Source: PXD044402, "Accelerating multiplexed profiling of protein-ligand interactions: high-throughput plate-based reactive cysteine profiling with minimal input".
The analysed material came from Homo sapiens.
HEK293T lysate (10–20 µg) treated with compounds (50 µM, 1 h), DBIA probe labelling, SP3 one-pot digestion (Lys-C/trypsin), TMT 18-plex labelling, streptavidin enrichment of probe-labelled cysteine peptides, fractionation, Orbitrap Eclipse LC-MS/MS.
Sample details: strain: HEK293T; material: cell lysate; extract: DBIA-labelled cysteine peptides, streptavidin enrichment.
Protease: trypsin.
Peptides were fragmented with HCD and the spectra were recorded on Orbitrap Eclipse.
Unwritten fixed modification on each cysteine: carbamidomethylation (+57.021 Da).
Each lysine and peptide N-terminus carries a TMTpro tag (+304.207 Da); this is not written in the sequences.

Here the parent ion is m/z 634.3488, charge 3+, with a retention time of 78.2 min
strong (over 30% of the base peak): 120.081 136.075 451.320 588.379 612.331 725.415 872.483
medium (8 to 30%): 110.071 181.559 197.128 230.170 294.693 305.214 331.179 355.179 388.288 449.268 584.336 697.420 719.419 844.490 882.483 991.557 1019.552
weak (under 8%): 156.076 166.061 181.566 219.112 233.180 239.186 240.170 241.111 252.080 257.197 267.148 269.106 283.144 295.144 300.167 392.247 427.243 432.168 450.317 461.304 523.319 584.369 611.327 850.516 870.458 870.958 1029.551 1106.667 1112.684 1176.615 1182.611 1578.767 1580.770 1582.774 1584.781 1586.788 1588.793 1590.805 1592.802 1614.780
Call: SGYIFFYMHK
Posterior probability: 99%
Chemical formula: C80[13C]14H135N15[15N]4O20S; Calculated monoisotopic mass: 1900.0203 Da; Precursor mass error: +2.3 ppm; Matched intensity: 79%; Bonds covered: 9 of 9; Observed mass: 1900.025 Da; Order not fixed by the main ion series: none
Matched peaks:
  725.415 b4
  120.081 immonium F
  612.331 b3
  872.483 b5
  451.320 y1
  588.379 y2
  136.075 immonium Y
  110.071 immonium H
  584.336 a3
  1019.552 b6
  294.693 y2²⁺
  719.419 y3
  449.268 b2
  305.214 cleaved tag
  697.420 a4
  991.557 a6
  844.490 a5
  882.483 y4
  392.247 b1
  269.106 int. MH
  295.144 int. FF
  1176.615 y6
  1029.551 y5
  1182.611 b7
  241.111 int. MH-CO
  267.148 int. FF-CO
  432.168 int. YMH